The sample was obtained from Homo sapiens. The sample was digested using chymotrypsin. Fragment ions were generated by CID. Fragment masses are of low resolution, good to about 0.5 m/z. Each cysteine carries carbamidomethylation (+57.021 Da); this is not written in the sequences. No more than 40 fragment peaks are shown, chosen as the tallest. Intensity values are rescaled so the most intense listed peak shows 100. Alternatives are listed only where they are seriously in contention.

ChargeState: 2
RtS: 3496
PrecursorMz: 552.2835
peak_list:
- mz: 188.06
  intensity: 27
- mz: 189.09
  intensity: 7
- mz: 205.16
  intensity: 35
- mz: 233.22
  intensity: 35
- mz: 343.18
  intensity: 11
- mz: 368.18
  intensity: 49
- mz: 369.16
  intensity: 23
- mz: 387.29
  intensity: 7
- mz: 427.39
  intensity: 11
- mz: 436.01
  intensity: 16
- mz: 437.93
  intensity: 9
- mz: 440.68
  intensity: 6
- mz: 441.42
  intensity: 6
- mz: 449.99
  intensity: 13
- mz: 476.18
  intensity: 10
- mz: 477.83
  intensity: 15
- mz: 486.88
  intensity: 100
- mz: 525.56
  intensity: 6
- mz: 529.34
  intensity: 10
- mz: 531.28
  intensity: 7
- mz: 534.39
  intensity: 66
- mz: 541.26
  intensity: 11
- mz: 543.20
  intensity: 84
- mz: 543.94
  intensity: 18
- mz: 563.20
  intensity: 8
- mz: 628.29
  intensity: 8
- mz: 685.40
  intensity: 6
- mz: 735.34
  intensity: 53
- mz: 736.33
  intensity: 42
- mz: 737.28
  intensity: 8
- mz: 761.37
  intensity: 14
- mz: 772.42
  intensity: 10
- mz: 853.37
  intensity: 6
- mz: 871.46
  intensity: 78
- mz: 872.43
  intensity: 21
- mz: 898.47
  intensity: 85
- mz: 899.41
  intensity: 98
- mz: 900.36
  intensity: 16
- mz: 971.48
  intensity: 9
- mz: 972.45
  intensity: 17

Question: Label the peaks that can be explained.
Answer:
mz,ion
233.22,y2
476.18,y5
563.20,y6
761.37,y8
343.18,b3
541.26,b5
628.29,b6
685.40,b7
772.42,b8
871.46,b9
972.45,b10
853.37,b9-H2O
543.20,precursor-H2O^2
872.43,b9 M+1

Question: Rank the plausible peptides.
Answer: QVDPTSGSVTL
Estimated confidence: high

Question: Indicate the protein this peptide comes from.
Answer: Cadherin-16 (CDH16, O75309), residues 392 to 402.

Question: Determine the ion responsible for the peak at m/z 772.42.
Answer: The annotation at m/z 772.42 is b8, which stands for the first 8 residues (QVDPTSGS), charge 1+.